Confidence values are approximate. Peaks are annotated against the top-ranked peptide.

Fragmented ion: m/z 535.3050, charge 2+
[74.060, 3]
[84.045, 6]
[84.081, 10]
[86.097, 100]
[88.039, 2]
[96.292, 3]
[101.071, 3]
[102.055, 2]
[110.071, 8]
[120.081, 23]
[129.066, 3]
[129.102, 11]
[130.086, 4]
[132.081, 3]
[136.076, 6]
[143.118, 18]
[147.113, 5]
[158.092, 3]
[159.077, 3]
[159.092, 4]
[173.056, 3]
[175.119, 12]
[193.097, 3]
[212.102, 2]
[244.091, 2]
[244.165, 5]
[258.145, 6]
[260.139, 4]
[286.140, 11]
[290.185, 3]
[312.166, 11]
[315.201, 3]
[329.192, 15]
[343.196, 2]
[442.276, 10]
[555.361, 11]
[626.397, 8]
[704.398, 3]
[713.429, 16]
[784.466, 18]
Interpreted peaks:
175.119	y1
329.192	y3
442.276	y4
555.361	y5
626.397	y6
713.429	y7
784.466	y8
173.056	b2
286.140	b3
158.092	y1-NH3
312.166	y3-NH3
88.039	a1
258.145	a3
159.077	internal AS
343.196	internal IASA
86.097	L/I immonium
Interpretation: DGIASAILPGR (prob. 99%)
Mods: none; Monoisotopic mass: 1068.5928 Da; Matched intensity: 63%; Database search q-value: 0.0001; Source protein: Dihydrofolate synthase/folylpolyglutamate synthase (folC, P08192); Protein positions: 279-289; Neutral mass: 1068.595 Da

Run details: Sample from Escherichia coli. enzyme=trypsin. The mass spectrometer used was Q Exactive, with HCD as the fragmentation method.